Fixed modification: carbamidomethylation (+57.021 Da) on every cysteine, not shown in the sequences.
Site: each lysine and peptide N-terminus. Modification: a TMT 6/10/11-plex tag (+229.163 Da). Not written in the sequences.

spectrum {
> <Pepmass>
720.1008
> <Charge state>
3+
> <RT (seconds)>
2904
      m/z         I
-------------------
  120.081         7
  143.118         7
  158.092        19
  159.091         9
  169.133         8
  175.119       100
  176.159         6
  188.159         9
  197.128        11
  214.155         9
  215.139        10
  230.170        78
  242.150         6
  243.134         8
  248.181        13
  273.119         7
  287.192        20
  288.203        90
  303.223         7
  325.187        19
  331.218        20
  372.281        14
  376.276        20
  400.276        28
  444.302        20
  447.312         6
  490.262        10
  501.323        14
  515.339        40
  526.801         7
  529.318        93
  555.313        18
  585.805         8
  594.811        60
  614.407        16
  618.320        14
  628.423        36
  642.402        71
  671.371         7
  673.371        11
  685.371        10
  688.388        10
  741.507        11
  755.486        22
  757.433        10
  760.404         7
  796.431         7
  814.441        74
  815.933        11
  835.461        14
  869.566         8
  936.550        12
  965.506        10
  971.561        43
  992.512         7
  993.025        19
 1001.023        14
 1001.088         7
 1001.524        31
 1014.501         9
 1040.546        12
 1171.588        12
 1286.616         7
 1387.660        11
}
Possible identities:
- TLAILQIESEKADLR 0.99
PTMs: only the fixed ones; Calculated monoisotopic mass: 2157.2775 Da; Intensity explained: 33%; Bonds covered: 8 of 14; Source protein: NADH dehydrogenase [ubiquinone] 1 beta subcomplex subunit 5, mitochondrial (Ndufb5, D4A565); Position in protein: 178-192; Organism: Rattus norvegicus; Observed mass: 2157.281 Da
Assignments: 175.12 y1, 288.20 y2, 331.22 b1, 444.30 b2, 515.34 b3, 628.42 b4, 741.51 b5, 869.57 b6, 158.09 y1-17, 303.22 a1, 673.37 internal EKAD, 230.17 tag ion
Probable co-eluting peptide: GLEILTDMSRPVQLSDR, charge 3, m/z 720.40; its peaks: 400.28 b2, 490.26 y4, 529.32 b3, 618.32 y5, 642.40 b4, 755.49 b5, 814.44 y7, 971.56 b7

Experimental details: The sample was prepared from Rattus norvegicus. The sample: material: whole brain. The proteins were cleaved with trypsin. MS instrument: Orbitrap Fusion | fragmentation: HCD.